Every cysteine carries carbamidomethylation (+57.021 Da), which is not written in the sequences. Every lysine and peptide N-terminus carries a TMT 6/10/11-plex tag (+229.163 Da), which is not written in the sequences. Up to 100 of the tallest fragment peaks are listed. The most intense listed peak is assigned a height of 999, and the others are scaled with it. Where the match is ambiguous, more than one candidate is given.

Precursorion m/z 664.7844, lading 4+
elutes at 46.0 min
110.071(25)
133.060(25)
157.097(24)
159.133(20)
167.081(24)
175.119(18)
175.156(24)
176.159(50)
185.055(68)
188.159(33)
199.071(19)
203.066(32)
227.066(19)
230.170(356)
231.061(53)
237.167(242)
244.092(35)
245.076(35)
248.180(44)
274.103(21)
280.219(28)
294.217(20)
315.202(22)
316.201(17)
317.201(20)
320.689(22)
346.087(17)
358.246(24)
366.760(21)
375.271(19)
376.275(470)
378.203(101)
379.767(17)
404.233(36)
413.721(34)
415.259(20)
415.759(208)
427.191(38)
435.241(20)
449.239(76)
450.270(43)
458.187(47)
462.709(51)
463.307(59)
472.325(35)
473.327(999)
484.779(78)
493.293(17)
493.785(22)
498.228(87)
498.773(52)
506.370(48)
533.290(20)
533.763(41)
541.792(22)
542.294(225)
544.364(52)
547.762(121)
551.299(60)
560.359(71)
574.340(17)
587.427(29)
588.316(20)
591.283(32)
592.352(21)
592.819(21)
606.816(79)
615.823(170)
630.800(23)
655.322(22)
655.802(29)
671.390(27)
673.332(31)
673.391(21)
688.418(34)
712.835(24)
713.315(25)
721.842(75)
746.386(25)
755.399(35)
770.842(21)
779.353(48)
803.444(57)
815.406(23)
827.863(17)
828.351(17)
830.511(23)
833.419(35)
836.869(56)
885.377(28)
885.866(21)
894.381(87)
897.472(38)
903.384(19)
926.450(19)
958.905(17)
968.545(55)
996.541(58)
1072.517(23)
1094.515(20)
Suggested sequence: KQDS[Phospho]S[Phospho]DEDDDDDEAPK
Confidence: firm
Calculated monoisotopic mass: 2655.1082 Da; Precursor mass error: +0.1 ppm; Share of listed intensity explained: 43%; Backbone bonds with an ion: 6 of 15; Observed mass: 2655.108 Da; Order not fixed by the main ion series: S4-E13
Fragment ions:
m/z 230.170: cleaved tag
m/z 237.167: y2++
m/z 294.217: b1++
m/z 346.087: int(DDD)
m/z 358.246: b2++
m/z 376.275: y1+
m/z 415.759: b3++
m/z 450.270: b4-H3PO4++
m/z 473.327: y2+
m/z 544.364: y3+
m/z 587.427: b1+
m/z 591.283: b6-H3PO4++
m/z 655.802: b7-H3PO4++
m/z 713.315: b8-H3PO4++
m/z 828.351: b10-H3PO4++
m/z 830.511: b3+

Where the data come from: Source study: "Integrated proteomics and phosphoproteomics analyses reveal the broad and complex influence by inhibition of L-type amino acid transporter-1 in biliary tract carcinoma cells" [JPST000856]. Taxonomy: Homo sapiens. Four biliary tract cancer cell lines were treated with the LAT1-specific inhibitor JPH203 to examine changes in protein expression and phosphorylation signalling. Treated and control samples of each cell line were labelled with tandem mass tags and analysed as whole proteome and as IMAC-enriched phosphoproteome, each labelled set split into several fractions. Sample conditions: strain: KKU-100; material: biliary tract cancer cells; extract: IMAC phosphopeptide enrichment. enzyme=trypsin. Instrument of acquisition: Q Exactive.